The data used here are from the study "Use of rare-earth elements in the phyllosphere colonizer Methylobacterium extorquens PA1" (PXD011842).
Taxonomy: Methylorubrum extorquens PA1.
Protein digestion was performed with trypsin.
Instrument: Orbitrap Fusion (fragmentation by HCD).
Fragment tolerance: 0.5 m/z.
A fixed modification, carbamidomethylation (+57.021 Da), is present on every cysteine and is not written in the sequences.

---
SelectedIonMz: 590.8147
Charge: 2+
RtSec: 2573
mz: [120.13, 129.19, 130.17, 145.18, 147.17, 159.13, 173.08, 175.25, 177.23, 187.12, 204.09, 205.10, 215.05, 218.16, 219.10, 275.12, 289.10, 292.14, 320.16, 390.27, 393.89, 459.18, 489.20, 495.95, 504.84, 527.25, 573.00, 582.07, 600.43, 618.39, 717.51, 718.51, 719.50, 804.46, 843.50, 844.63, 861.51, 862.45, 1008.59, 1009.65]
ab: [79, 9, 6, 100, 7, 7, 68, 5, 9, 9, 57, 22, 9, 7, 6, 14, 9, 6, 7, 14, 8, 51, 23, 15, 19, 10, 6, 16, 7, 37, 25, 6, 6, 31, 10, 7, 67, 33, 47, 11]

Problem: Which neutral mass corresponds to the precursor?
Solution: Using (m/z − 1.00728) × 2, the mass is 1179.615 Da.

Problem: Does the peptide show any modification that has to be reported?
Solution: No, none to report.

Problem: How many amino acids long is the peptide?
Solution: The peptide is 12 residues long.

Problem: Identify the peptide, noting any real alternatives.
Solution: TAFGSVEVTAAK
Confidence: 0.99

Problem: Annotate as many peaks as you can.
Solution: 120.13 is Imm-F; 129.19 is y1-H2O+; 145.18 is a2+; 147.17 is y1+; 173.08 is b2+; 218.16 is y2+; 289.10 is y3+; 292.14 is a3+; 320.16 is b3+; 390.27 is y4+; 393.89 is y8-H2O++; 489.20 is y5+; 495.95 is y10-H2O++; 504.84 is y10++; 582.07 is parent-H2O++; 600.43 is y6-H2O+; 618.39 is y6+; 717.51 is y7+; 718.51 is y7+ isotope; 804.46 is y8+; 843.50 is y9-H2O+; 844.63 is y9-H2O+ isotope; 861.51 is y9+; 862.45 is y9+ isotope; 1008.59 is y10+; 1009.65 is y10+ isotope

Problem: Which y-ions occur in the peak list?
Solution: y1, y2, y3, y4, y5, y6, y7, y8, y9 and y10.

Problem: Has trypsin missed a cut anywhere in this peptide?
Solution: No, none.

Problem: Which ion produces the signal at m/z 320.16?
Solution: The annotation at m/z 320.16 is b3+, which stands for the first 3 residues (TAF), charge 1+.

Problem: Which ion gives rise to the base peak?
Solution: The peak at m/z 145.18 is the ion a2+, which here means the first 2 residues (TA), charge 1+, minus CO.